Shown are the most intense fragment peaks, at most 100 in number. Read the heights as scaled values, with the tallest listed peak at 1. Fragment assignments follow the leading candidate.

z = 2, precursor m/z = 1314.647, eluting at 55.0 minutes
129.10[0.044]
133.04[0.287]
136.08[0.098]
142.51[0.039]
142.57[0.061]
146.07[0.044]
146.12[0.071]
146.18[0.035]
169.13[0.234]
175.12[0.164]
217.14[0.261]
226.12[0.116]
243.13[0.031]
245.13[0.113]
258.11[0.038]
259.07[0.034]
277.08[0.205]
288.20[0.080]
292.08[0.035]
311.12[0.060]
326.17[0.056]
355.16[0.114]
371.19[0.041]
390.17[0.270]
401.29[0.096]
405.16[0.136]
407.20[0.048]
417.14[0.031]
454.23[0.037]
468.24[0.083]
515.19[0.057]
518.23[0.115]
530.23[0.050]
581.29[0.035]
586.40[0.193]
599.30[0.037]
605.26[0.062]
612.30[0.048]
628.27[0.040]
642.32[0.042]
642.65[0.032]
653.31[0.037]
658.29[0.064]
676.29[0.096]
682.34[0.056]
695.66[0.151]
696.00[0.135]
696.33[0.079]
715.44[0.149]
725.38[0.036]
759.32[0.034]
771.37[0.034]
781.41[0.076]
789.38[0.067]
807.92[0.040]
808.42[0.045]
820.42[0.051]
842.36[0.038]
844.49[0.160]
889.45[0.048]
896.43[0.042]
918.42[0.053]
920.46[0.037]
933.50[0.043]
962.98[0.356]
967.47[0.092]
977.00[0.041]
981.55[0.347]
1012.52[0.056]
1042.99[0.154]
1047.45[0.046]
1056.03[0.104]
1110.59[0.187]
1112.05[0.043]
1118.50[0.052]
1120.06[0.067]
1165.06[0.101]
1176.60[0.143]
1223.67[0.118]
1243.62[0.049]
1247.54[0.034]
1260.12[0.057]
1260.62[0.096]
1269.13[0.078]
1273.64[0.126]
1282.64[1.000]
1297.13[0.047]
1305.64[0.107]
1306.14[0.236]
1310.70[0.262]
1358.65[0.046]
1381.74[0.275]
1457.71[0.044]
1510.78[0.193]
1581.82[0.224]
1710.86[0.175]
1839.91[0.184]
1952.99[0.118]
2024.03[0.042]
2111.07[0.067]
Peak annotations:
y1 175.12
int. EL 243.13
b2-H2O 259.07
b2 277.08
y2 288.20
b3-CH4SO 326.17
int. ELQ 371.19
b3 390.17
y3 401.29
b4-CH4SO 454.23
b4 518.23
y5 586.40
b5 605.26
b6-CH4SO 612.30
b6-H2O 658.29
b6 676.29
y6 715.44
b7-CH4SO 725.38
b7-H2O 771.37
b7 789.38
y7 844.49
b8 918.42
y16(2+) 920.46
y17(2+) 977.00
y8 981.55
y18(2+) 1012.52
y19(2+) 1056.03
y9 1110.59
b10 1118.50
y20(2+) 1120.06
y21(2+) 1176.60
y10 1223.67
b11 1247.54
precursor-CH4SO(2+) 1282.64
precursor-H2O(2+) 1305.64
precursor-NH3(2+) 1306.14
y11 1310.70
y12 1381.74
y13 1510.78
y14 1581.82
y15 1710.86
y16 1839.91
y17 1952.99
y18 2024.03
y19 2111.07
Candidate: M[+15.9949]ELQSALEEAEASLEHEEGKILR [very strong, 99%]
Modified residues: oxidation on M1
Cleavages seen: 20 of 22
Protein match: Myosin-7 (MYH7, P12883)
Residues: 1538-1560
Taxon: Homo sapiens

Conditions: Species sampled: Homo sapiens. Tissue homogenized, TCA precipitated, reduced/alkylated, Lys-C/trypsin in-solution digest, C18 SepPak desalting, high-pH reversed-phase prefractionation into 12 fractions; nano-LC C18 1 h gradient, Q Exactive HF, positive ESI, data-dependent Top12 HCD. Conditions of this sample: material: right atrium biopsy; clinical group: mitral valve regurgitation; fraction: 12. Enzyme used for proteolysis: trypsin. The experiment used HCD for fragmentation.